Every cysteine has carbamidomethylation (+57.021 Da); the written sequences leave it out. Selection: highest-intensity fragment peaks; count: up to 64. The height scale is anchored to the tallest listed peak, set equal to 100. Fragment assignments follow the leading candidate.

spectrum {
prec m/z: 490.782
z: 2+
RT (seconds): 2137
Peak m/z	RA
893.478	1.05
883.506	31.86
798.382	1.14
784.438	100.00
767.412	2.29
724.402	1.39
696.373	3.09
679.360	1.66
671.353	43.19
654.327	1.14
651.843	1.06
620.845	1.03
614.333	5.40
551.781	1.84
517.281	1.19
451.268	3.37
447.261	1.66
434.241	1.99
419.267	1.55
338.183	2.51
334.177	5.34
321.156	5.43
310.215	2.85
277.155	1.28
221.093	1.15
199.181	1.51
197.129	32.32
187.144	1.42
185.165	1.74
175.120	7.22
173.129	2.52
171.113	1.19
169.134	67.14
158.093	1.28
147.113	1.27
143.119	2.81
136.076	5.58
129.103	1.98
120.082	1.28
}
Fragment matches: y1 +R at 175.120 | y2 +Y at 338.183 | y3 +I at 451.268 | y4 +Y at 614.333 | y5 +G at 671.353 | y6 +L at 784.438 | y7 +V at 883.506 | b2 +PV at 197.129 | b3 +L at 310.215 | y1-NH3 at 158.093 | y2-NH3 at 321.156 | y3-NH3 at 434.241 | y5-NH3 at 654.327 | y6-NH3 at 767.412 | a2 at 169.134 | int(LG-CO) at 143.119 | int(LG) at 171.113 | int(GY) at 221.093 | int(YI) at 277.155 | int(LGY) at 334.177 | int(LGYI) at 447.261 | imm(Y) at 136.076
Rank 1: PVLGYIYR, 0.99
Modifications: none | Chemical formula: C48H73N11O11 | Theoretical neutral mass: 979.5491 Da | Explained intensity: 92% | Protein: Transmembrane protein 25 (TMEM25, Q86YD3) | Protein's organism: Homo sapiens | Neutral mass: 979.549 Da | Stretches of unproven order: none

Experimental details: Taxonomy: Homo sapiens. Fragmentation by HCD.